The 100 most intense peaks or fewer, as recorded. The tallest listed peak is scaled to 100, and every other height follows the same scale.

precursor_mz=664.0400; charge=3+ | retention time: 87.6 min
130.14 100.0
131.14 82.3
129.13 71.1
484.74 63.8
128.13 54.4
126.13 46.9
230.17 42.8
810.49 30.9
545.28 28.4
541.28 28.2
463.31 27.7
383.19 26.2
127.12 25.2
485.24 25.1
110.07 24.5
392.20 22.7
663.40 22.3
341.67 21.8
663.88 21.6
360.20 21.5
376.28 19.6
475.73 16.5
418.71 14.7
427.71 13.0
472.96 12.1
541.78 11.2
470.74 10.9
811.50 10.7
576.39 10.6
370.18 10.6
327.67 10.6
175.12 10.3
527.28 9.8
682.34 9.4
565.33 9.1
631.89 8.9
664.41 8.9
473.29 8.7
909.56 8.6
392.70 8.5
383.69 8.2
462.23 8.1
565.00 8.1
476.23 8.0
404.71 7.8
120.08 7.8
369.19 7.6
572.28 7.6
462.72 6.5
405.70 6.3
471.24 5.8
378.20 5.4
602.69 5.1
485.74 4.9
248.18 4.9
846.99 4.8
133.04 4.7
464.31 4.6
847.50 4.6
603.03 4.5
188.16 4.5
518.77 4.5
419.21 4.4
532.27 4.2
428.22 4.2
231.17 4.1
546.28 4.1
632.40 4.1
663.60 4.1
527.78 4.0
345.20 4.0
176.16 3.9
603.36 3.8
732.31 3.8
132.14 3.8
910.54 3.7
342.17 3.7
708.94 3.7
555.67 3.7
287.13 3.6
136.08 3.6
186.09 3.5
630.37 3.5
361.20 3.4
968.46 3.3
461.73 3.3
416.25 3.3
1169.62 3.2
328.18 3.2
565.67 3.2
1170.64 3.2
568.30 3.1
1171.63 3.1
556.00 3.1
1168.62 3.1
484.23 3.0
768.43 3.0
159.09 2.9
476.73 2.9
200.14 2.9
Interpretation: [+229.1629]-EADHTANLVFSLSK[+229.1629] - secure, 99%
Chemical formula: C83[13C]8H146N20[15N]2O27 | Theoretical neutral mass: 1989.0937 Da | Error: +2.3 ppm | Share of listed intensity explained: 72% | From protein: Alpha-2-macroglobulin (A2M, A0A8C0PDB0) | Species: Canis lupus
Annotation:
| m/z | ion |
|---|---|
| 110.07 | imm(H) |
| 120.08 | imm(F) |
| 126.13 | reporter ion |
| 127.12 | reporter ion |
| 128.13 | reporter ion |
| 129.13 | reporter ion |
| 130.14 | reporter ion |
| 131.14 | reporter ion |
| 132.14 | reporter ion 13C |
| 186.09 | int. AN |
| 230.17 | intact tag |
| 231.17 | intact tag 13C |
| 287.13 | int. TAN |
| 341.67 | b4 2+ |
| 342.17 | b4 2+ 13C |
| 376.28 | y1 |
| 383.19 | b5-H2O 2+ |
| 383.69 | b5-H2O 2+ 13C |
| 392.20 | b5 2+ |
| 392.70 | b5 2+ 13C |
| 418.71 | b6-H2O 2+ |
| 419.21 | b6-H2O 2+ 13C |
| 427.71 | b6 2+ |
| 428.22 | b6 2+ 13C |
| 463.31 | y2 |
| 464.31 | y2 13C |
| 475.73 | b7-H2O 2+ |
| 476.23 | b7-H2O 2+ 13C |
| 476.73 | b7-H2O 2+ 13C2 |
| 484.74 | b7 2+ |
| 485.24 | b7 2+ 13C |
| 485.74 | b7 2+ 13C2 |
| 532.27 | b8-H2O 2+ |
| 541.28 | b8 2+ |
| 541.78 | b8 2+ 13C |
| 545.28 | b3 |
| 546.28 | b3 13C |
| 576.39 | y3 |
| 682.34 | b4 |
| 810.49 | y5 |
| 811.50 | y5 13C |
| 909.56 | y6 |
| 968.46 | b7 |

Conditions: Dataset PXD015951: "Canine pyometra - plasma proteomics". organism=Canis lupus familiaris. Recorded for this sample: material: blood plasma. The proteins underwent trypsin digestion. The spectra were recorded on Q Exactive Plus.